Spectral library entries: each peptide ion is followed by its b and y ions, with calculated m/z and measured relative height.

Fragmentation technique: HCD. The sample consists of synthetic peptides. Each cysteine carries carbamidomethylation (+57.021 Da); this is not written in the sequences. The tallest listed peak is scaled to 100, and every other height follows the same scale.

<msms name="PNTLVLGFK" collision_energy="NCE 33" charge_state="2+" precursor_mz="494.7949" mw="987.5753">
<mzs>147.113 212.103 294.181 313.151 426.235 446.269 464.287 525.303 563.355 638.387 695.409</mzs>
<intensities>100 13 17 20 31 47 100 23 27 69 16</intensities>
<ann>"y1+" "b2+" "y2+" "b3+" "b4+" "y8++" "y4+" "b5+" "y5+" "b6+" "b7+"</ann>
</msms>

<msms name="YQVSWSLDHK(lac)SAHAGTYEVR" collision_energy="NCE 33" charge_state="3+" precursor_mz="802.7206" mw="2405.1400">
<mzs>175.119 274.187 292.129 391.198 403.230 466.733 478.230 545.767 566.293 645.826 667.341 714.355 724.362 771.868 795.400 806.381 828.410 841.900 864.425 871.926 932.458 964.966 979.452 1002.466 1003.496 1008.482 1058.016 1090.528 1122.046 1290.644 1427.703 1474.696 1542.729 1742.846</mzs>
<intensities>15 26 100 12 3 4 2 2 5 6 2 34 23 14 27 2 12 1 1 31 26 19 4 2 16 56 42 39 2 17 7 1 7 1</intensities>
<ann>"y1+" "y2+" "b2+" "b3+" "y3+" "y8++" "b4+" "y10++" "y4+" "y11++" "y5+" "y12++" "y6+" "y13++" "y7+" "b13++" "y14++" "b14++" "b7+" "y15++" "y8+" "y16++" "b8+" "b17++" "y9+" "y17++" "y18++" "y10+" "y19++" "y11+" "y12+" "b12+" "y13+" "y15+"</ann>
</msms>

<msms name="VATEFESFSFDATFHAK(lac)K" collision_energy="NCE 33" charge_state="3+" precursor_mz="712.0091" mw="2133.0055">
<mzs>147.113 171.113 272.160 347.229 351.700 402.224 418.266 437.743 495.256 548.271 555.325 568.790 612.306 685.841 702.393 729.357 793.878 803.441 867.412 874.478 982.457 989.505 1136.573 1223.605 1370.674 1457.706 1586.749</mzs>
<intensities>32 86 36 45 5 8 55 11 5 5 70 16 28 19 42 26 11 49 22 57 5 88 71 100 35 46 15</intensities>
<ann>"y1+" "b2+" "b3+" "y2+" "y5++" "y6++" "y3+" "y7++" "y8++" "b5+" "y4+" "y9++" "y10++" "y11++" "y5+" "y12++" "y13++" "y6+" "y14++" "y7+" "y16++" "y8+" "y9+" "y10+" "y11+" "y12+" "y13+"</ann>
</msms>

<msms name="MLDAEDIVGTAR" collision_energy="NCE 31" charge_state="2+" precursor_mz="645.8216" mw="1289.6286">
<mzs>175.119 245.132 246.156 347.204 360.159 404.225 431.196 503.294 560.238 580.301 616.378 675.265 731.405 860.447 931.484 944.439 1046.511 1159.595</mzs>
<intensities>50 22 7 2 21 35 2 23 1 7 10 2 28 20 33 1 100 11</intensities>
<ann>"y1+" "b2+" "y2+" "y3+" "b3+" "y4+" "b4+" "y5+" "b5+" "y11++" "y6+" "b6+" "y7+" "y8+" "y9+" "b9+" "y10+" "y11+"</ann>
</msms>

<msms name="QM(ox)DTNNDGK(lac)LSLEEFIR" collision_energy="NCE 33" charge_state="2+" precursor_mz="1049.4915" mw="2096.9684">
<mzs>175.119 276.101 288.203 435.271 564.314 693.357 806.441 893.473 1006.557 1263.694 1378.721 1492.764 1606.807 1707.855 1822.882</mzs>
<intensities>67 10 24 20 34 27 33 100 71 60 31 33 28 13 16</intensities>
<ann>"y1+" "b2+" "y2+" "y3+" "y4+" "y5+" "y6+" "y7+" "y8+" "y10+" "y11+" "y12+" "y13+" "y14+" "y15+"</ann>
</msms>